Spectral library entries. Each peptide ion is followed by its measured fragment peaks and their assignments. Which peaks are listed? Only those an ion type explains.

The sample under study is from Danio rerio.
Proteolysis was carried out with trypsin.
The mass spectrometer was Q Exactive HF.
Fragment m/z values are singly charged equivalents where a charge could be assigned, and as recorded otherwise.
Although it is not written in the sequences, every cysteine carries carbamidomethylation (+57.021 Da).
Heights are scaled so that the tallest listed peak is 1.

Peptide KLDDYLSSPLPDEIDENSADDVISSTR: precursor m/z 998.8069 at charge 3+
213.087 0.110 = int. PD
276.167 0.039 = y2
342.130 0.238 = int. PDE
363.199 0.101 = y3
450.232 0.452 = y4
455.215 0.080 = b4-NH3
563.316 0.262 = y5
570.241 0.166 = int. PDEID
635.306 0.043 = b5
662.385 0.132 = y6
699.286 0.044 = int. PDEIDE
748.387 0.246 = b6
777.410 0.188 = y7
835.421 0.184 = b7
892.436 0.400 = y8
904.438 0.114 = b8-H2O
922.454 0.197 = b8
963.474 0.369 = y9
1050.507 0.376 = y10
1114.580 0.058 = b10-H2O
1115.567 0.038 = b10-NH3
1132.590 1.000 = b10
1146.540 0.110 = y11-H2O
1164.551 0.317 = y11
1275.571 0.040 = y12-H2O
1293.592 0.186 = y12
1344.655 0.045 = b12
1391.594 0.094 = y13-NH3
1408.619 0.506 = y13
1473.700 0.133 = b13
1701.812 0.046 = b15
1862.817 0.317 = y17
Confidence: 99%

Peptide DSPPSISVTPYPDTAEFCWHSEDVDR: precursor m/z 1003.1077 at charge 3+
282.109 0.080 = b3-H2O
282.144 0.119 = int. SPP
389.216 0.086 = y3
395.231 0.079 = int. PPSI
482.262 0.051 = int. PPSIS
504.246 0.073 = y4
579.281 0.123 = b6-H2O
597.289 0.086 = b6
720.317 0.229 = y6
857.375 0.170 = y7
935.760 0.275 = y24^3
1043.456 0.096 = y8
1206.028 0.065 = y20^2
1350.549 0.090 = y10
1479.596 0.084 = y11
1550.635 0.058 = y12
1651.696 0.117 = y13
1863.763 1.000 = y15
2123.885 0.501 = y17
2224.939 0.313 = y18
Confidence: 99%

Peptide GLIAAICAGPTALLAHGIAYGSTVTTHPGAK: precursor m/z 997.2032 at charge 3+
256.165 0.048 = int. IAA
284.196 0.185 = b3
327.238 0.041 = a4
355.236 0.140 = b4
372.225 0.224 = y4
398.276 0.105 = a5
426.272 0.318 = b5
509.281 0.031 = y5
511.360 0.039 = a6
539.361 0.072 = b6
711.373 0.094 = y7
1055.540 0.067 = y11
1082.088 0.114 = y22^2
1110.597 0.243 = y23^2
1217.630 0.080 = y25-NH3^2
1218.611 0.146 = y12
1289.642 0.120 = y13
1353.695 0.116 = y28^2
1459.754 0.210 = y15
1596.794 0.064 = y16
1667.844 0.076 = y17
2291.220 0.242 = y24
2451.245 1.000 = y25
2564.329 0.511 = y26
2635.359 0.355 = y27
Confidence: 99%

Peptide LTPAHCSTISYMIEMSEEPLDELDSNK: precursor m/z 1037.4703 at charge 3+
215.140 0.078 = b2
261.156 0.116 = y2
348.183 0.107 = y3
607.290 0.067 = b11-H2O^2
680.324 0.057 = b6
681.817 0.077 = b12^2
683.321 0.074 = int. PLDELD
705.330 0.136 = y6
868.394 0.071 = b8
933.443 0.064 = y8
940.423 0.085 = y16^2
981.471 0.142 = b9
1030.506 1.000 = y9
1068.510 0.066 = b10
1141.544 0.175 = y10-H2O
1159.549 0.221 = y10
1213.561 0.090 = b11-H2O
1231.591 0.112 = b11
1271.588 0.065 = y11-NH3
1288.595 0.095 = y11
1362.631 0.278 = b12
1375.623 0.383 = y12
1506.668 0.240 = y13
1635.704 0.111 = y14
Confidence: 99%

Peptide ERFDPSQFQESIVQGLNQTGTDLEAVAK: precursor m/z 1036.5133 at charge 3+
218.150 0.314 = y2
228.134 0.083 = int. VQ
243.109 0.088 = int. NQ
243.134 0.081 = int. LE
285.156 0.086 = int. VQG
388.256 0.150 = y4
413.214 0.074 = int. QGLN
517.295 0.150 = y5
548.247 0.507 = b4
630.378 0.152 = y6
676.305 0.085 = b11^2
732.331 0.177 = b6
745.408 0.083 = y7
842.374 0.161 = b7-H2O
860.391 0.405 = b7
903.480 0.844 = y9
979.466 0.087 = b17-H2O^2
987.482 0.074 = y10-NH3
1004.526 0.703 = y10
1007.460 0.360 = b8
1132.571 0.268 = y11
1135.530 0.206 = b9
1229.597 0.245 = y12-NH3
1246.627 1.000 = y12
1264.554 0.140 = b10
1333.590 0.694 = b11-H2O
1351.590 0.409 = b11
1359.708 0.088 = y13
1416.729 0.818 = y14
1436.672 0.151 = b26-H2O^2
1447.655 0.215 = b12-NH3
1464.671 0.225 = b12
1527.760 0.339 = y15-NH3
1544.771 0.315 = y15
1546.742 0.087 = b13-NH3
1563.748 0.621 = b13
1643.850 0.173 = y16
1691.790 0.360 = b14
1731.813 0.091 = b15-NH3
1748.813 0.321 = b15
Confidence: 99%